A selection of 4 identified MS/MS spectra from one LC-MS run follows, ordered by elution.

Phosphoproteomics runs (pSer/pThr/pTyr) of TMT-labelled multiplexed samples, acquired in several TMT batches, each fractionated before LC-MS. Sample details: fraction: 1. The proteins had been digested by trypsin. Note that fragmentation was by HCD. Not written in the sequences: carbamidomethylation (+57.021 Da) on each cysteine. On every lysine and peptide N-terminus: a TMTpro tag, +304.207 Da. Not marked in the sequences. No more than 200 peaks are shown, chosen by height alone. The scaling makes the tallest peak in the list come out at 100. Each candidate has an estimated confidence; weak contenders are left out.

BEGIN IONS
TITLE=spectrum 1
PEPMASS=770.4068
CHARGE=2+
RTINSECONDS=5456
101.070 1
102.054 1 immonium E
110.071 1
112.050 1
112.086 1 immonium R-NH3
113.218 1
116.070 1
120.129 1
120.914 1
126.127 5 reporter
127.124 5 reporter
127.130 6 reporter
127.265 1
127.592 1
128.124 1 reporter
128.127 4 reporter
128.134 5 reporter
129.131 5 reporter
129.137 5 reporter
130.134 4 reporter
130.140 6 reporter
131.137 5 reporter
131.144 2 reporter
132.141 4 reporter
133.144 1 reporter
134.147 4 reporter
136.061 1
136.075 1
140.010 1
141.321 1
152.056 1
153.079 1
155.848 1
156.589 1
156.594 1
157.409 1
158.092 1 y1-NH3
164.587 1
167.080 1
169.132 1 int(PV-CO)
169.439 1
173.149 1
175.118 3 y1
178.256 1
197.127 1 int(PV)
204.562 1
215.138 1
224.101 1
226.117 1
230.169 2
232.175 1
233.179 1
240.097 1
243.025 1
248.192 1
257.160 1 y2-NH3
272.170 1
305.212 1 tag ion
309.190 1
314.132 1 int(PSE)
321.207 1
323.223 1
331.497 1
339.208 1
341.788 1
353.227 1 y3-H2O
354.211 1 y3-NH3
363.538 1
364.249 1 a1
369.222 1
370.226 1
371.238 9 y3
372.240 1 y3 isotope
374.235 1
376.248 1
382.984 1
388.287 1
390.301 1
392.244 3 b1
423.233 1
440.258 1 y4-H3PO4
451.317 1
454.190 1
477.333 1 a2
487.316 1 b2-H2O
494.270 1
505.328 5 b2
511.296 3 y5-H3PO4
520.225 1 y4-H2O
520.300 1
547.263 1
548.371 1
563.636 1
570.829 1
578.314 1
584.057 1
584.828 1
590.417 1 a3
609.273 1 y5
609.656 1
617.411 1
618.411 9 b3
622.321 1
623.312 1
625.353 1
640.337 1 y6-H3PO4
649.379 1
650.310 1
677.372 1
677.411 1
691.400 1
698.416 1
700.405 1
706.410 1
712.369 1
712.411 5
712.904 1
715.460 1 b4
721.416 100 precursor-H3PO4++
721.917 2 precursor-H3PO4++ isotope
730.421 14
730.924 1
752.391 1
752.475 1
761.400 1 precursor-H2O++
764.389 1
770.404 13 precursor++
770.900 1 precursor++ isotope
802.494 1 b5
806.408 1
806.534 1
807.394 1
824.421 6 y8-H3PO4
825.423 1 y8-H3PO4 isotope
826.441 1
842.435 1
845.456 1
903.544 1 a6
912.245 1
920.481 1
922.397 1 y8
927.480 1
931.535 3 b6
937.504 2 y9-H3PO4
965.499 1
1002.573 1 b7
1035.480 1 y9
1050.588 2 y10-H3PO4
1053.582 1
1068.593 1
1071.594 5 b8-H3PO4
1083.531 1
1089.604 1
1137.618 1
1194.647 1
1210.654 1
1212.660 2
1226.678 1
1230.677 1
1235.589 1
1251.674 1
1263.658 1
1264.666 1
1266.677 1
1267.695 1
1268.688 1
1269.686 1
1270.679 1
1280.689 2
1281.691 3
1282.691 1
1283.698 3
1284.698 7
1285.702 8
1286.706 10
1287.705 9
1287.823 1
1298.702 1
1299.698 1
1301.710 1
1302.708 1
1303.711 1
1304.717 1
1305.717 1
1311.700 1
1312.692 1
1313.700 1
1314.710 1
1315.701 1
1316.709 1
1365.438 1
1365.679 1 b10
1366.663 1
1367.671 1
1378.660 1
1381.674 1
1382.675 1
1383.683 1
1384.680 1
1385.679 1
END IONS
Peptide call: SILPSEAS[Phospho]PVR
ID confidence: near certain, 98%
Residues whose order the peaks leave open: P9-V10

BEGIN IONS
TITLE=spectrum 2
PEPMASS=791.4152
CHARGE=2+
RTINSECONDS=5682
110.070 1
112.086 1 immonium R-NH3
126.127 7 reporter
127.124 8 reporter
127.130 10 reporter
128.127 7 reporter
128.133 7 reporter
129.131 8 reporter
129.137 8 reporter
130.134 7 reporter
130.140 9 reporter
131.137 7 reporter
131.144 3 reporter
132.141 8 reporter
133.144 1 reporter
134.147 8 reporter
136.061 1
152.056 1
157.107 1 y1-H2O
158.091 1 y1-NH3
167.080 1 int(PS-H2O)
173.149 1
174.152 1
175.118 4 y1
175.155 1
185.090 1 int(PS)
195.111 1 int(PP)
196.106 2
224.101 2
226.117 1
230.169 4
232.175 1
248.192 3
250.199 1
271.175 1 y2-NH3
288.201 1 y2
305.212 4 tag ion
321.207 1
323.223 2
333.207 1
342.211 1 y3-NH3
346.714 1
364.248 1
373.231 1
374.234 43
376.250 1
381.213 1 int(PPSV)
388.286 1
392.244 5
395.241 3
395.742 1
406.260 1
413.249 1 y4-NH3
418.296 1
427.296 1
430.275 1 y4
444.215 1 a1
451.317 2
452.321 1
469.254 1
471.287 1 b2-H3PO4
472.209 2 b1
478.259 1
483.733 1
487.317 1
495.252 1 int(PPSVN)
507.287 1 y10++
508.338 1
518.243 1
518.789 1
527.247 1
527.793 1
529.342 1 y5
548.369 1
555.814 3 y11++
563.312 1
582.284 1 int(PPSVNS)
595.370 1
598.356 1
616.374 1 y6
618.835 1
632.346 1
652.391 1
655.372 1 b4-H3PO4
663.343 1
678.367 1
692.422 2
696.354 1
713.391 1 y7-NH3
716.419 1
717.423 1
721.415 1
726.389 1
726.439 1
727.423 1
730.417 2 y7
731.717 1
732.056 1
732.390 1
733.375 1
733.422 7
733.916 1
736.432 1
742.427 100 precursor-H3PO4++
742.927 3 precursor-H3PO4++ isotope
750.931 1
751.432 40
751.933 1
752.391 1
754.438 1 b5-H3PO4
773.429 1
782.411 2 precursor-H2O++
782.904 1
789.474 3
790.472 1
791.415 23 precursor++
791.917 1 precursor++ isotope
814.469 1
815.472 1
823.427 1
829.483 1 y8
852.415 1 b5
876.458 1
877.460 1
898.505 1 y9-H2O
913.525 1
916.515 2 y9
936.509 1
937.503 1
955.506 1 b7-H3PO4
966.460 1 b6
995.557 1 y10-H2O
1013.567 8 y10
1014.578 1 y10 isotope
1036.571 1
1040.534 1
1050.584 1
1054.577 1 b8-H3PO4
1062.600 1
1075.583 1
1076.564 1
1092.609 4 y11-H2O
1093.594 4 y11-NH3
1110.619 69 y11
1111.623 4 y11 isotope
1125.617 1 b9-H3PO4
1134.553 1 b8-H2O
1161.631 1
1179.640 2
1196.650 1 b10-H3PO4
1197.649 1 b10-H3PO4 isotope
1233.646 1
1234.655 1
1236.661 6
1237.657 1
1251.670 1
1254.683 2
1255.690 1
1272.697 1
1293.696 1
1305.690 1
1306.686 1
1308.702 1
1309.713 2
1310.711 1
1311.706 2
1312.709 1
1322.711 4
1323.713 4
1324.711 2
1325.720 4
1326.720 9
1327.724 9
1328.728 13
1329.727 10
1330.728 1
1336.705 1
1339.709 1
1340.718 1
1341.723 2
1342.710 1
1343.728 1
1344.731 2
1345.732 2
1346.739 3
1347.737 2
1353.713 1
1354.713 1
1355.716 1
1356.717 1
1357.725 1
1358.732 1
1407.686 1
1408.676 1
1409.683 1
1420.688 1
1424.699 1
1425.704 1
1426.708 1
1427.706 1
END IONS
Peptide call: S[Phospho]PPSVNSVAALR
ID confidence: near certain, 99%
Residues whose order the peaks leave open: none

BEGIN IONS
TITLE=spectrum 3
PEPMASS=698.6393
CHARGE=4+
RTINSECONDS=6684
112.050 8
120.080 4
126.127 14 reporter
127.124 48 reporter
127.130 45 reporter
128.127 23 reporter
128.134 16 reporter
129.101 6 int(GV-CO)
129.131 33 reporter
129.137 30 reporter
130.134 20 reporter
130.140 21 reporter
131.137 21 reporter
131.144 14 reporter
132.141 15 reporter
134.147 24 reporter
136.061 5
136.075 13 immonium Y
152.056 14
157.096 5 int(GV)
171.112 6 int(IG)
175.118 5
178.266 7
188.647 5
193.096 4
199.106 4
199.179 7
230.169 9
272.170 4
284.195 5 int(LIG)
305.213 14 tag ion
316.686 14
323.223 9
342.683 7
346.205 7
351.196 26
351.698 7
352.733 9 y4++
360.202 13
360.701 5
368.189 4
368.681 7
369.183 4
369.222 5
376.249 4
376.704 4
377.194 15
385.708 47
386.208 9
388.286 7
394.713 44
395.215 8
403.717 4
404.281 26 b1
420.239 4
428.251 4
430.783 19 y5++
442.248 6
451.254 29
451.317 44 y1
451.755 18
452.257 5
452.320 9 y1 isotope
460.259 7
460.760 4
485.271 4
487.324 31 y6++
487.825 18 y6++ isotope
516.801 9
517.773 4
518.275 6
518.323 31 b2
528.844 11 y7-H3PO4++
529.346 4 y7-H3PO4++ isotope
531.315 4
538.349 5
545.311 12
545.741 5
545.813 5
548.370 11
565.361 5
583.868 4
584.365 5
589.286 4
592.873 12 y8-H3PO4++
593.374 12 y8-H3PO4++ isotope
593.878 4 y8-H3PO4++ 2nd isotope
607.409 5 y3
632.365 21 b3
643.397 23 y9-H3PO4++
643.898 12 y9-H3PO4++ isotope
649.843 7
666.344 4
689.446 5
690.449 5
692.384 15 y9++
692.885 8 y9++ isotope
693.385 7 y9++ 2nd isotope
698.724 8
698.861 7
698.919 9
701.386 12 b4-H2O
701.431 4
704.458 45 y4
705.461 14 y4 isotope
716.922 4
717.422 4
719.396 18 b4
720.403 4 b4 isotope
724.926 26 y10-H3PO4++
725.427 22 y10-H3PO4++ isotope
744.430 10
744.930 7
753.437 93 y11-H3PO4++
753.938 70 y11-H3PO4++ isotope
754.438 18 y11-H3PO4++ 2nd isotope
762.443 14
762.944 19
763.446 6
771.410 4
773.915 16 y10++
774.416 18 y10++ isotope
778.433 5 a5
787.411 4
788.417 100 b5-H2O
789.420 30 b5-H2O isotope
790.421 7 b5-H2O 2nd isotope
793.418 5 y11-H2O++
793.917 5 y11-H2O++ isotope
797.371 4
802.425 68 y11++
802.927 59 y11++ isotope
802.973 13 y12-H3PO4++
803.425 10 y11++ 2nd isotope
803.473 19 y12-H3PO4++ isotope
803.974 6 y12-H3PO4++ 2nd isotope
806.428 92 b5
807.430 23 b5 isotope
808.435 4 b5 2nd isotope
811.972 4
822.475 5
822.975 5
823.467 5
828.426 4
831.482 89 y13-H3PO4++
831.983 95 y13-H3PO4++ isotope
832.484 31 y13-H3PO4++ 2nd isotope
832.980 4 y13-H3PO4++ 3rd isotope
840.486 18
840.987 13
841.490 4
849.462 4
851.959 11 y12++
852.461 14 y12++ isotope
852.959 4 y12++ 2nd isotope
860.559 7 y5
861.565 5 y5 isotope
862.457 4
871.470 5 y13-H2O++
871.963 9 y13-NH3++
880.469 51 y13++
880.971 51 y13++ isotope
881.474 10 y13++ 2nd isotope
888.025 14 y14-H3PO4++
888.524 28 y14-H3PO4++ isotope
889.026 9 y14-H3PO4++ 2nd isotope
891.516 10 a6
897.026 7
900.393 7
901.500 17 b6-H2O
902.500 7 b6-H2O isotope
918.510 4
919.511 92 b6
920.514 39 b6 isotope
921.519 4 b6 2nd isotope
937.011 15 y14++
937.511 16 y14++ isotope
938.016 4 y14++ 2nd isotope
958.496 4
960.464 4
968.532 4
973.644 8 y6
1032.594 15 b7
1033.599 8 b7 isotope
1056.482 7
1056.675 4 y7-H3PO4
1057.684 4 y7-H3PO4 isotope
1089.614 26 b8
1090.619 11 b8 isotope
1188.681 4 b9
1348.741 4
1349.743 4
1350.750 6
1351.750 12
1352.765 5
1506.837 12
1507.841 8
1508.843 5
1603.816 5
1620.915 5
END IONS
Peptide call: VNNSSLIGVGYTQT[Phospho]LRPGVK
ID confidence: near certain, 98%
Residues whose order the peaks leave open: T12-T14, G18-V19

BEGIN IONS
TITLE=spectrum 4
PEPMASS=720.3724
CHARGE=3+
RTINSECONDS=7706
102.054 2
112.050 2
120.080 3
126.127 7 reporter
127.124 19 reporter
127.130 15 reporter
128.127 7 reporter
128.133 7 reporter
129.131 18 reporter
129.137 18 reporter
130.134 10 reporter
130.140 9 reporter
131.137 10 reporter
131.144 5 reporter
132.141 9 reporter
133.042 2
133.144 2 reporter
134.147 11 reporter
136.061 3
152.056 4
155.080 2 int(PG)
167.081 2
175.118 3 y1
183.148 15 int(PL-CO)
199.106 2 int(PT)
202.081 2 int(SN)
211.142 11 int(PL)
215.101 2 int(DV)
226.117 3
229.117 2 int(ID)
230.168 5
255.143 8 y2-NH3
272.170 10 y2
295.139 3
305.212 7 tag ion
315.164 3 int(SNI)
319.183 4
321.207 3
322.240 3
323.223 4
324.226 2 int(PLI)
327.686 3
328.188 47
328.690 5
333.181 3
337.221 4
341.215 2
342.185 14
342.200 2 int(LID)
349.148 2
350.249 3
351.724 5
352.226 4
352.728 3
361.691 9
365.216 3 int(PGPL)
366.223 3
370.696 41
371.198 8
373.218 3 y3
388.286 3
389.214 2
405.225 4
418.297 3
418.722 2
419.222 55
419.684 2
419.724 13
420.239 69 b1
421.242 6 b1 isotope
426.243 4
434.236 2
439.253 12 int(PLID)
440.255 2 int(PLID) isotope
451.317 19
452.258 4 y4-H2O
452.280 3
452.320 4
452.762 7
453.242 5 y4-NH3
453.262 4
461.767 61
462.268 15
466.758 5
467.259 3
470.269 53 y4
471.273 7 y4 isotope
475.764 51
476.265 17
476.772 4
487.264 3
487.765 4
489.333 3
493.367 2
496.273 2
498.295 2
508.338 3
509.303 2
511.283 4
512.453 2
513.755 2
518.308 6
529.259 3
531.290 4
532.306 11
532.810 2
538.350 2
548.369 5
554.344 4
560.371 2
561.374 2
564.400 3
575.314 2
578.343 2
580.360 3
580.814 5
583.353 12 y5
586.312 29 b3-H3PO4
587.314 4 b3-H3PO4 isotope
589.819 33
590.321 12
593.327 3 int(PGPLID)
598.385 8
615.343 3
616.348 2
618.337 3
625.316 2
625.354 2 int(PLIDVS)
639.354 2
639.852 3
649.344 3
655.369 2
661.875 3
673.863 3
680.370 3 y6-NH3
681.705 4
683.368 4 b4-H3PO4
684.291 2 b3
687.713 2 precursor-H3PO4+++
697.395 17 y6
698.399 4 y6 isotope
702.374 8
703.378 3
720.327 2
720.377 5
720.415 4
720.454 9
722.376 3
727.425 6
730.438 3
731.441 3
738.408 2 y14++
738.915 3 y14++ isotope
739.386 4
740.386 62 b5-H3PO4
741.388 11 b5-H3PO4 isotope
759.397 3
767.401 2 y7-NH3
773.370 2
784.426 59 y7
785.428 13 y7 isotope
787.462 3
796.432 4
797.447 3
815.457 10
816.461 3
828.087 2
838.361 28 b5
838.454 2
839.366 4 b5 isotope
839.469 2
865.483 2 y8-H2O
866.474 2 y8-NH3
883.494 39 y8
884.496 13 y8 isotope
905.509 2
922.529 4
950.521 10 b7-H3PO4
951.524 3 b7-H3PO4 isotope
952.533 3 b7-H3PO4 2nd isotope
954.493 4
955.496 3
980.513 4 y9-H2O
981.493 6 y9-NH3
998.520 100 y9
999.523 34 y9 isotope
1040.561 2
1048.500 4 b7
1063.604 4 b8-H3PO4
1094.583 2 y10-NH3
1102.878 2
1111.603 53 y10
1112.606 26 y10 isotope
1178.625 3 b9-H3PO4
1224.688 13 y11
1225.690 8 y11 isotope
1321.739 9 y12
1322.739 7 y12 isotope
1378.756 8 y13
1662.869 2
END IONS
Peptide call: DPS[Phospho]PGPLIDVSNIPTPR
ID confidence: near certain, 98%
Residues whose order the peaks leave open: P2-S3